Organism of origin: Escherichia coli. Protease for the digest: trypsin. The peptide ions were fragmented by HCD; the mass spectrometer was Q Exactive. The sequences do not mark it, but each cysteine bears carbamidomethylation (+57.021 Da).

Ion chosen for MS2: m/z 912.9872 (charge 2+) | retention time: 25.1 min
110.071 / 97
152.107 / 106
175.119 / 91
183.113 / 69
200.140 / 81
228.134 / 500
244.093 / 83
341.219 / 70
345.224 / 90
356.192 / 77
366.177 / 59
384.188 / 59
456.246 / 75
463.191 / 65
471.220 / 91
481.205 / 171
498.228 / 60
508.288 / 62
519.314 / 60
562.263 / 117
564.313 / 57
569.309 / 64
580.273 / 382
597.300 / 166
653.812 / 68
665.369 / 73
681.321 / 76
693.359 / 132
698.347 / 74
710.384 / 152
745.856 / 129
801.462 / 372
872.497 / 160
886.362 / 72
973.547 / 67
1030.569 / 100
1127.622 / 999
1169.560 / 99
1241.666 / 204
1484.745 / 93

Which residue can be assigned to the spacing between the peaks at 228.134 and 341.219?
Measured gap 113.085 versus residue mass 113.084: a match to leucine or isoleucine (L/I).

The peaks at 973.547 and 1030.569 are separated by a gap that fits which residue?
Subtraction gives 57.022, which matches the residue mass of glycine (G) (57.021).

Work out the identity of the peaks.
* 175.119 = y1
* 200.140 = a2
* 228.134 = b2
* 244.093 = internal DQ
* 341.219 = b3
* 345.224 = y3
* 456.246 = b4
* 471.220 = internal NIDQ
* 508.288 = y4
* 564.313 = y10++
* 681.321 = b6-NH3
* 698.347 = b6
* 801.462 = y6
* 872.497 = y7
* 973.547 = y8
* 1030.569 = y9
* 1127.622 = y10
* 1241.666 = y11
* 1484.745 = y13

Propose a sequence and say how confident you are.
* LNIDQNPGTAPK(cr)YGIR (confidence 0.99)

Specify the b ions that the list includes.
b2, b3, b4 and b6.